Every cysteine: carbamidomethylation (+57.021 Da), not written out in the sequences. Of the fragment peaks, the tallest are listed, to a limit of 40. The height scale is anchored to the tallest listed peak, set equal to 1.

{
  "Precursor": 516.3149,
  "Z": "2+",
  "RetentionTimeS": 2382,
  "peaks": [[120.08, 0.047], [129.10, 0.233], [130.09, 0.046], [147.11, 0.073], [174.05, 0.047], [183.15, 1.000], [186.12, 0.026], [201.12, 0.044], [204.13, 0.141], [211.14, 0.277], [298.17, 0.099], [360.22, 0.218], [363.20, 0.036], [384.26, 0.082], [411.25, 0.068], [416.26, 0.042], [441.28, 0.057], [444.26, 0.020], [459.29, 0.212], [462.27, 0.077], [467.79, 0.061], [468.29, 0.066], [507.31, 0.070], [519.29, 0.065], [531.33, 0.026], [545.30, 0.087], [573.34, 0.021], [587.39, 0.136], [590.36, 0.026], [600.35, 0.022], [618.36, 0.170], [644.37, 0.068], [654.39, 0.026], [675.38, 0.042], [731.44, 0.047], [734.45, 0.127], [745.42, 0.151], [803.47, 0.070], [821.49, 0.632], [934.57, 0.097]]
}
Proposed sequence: PLSFKVGVGK, probability 0.99
Calculated monoisotopic mass: 1030.6175 Da | Precursor error: -2.2 ppm | Explained intensity: 82% | Bonds covered: 8 of 9
Peak labels: 183.15 (a2) | 821.49 (y8) | 211.14 (b2) | 129.10 (y1-H2O) | 360.22 (y4) | 459.29 (y5) | 204.13 (y2) | 587.39 (y6) | 734.45 (y7) | 298.17 (b3) | 934.57 (y9) | 384.26 (int(KVGV)) | 462.27 (int(SFKV)) | 147.11 (y1) | 803.47 (y8-H2O) | 507.31 (precursor-H2O²⁺) | 411.25 (y8²⁺) | 468.29 (y9²⁺ isotope) | 467.79 (y9²⁺) | 120.08 (Imm-F) | 130.09 (y1-NH3) | 201.12 (int(LS)) | 363.20 (int(SFK)) | 654.39 (b6-H2O) | 186.12 (y2-H2O) | 573.34 (b5)

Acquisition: Source organism: Homo sapiens. Digestion enzyme: trypsin. Which fragmentation method? HCD.